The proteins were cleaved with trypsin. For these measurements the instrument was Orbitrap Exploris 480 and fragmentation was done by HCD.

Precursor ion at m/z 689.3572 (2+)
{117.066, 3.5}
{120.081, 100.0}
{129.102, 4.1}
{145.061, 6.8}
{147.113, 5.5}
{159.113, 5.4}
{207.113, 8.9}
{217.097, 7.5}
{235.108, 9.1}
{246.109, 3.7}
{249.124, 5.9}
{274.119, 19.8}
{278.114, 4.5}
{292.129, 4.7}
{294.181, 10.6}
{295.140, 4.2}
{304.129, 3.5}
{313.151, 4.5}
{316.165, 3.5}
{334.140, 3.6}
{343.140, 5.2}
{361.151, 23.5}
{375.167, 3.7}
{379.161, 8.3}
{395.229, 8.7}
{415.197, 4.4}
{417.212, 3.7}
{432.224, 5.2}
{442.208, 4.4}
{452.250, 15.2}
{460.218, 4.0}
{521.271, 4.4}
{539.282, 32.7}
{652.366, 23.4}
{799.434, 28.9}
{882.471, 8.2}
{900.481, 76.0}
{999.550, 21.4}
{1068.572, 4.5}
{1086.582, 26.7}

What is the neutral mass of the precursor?
Applying (m/z − 1.00728) × 2 yields 1376.700 Da.

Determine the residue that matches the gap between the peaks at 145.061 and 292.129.
Between the peaks lies a gap of 147.068, matching phenylalanine (F), for which the residue mass is 147.068.

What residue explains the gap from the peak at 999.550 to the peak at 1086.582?
The residue matching the gap of 87.032 is serine (S), residue mass 87.032.

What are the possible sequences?
GSFSVTFLSGTFK (99%)

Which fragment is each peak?
120.081: immonium F, 900.481: y_8, 539.282: y_5, 799.434: y_7, 1086.582: y_10, 361.151: b_4-H2O, 652.366: y_6, 999.550: y_9, 274.119: b_3-H2O, 452.250: y_4, 294.181: y_2, 235.108: int. SF, 207.113: int. SF-CO, 395.229: y_3, 379.161: b_4, 882.471: y_8-H2O, 217.097: int. SF-H2O, 145.061: b_2, 249.124: int. TF, 147.113: y_1, 292.129: b_3, 1068.572: y_10-H2O, 521.271: y_5-H2O, 129.102: y_1-H2O, 460.218: b_5-H2O, 246.109: int. SGT, 117.066: a_2

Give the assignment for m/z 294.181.
The ion y_2 accounts for m/z 294.181: the last 2 residues (FK), charge 1+.

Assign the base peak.
m/z 120.081: immonium F, the immonium ion of phenylalanine.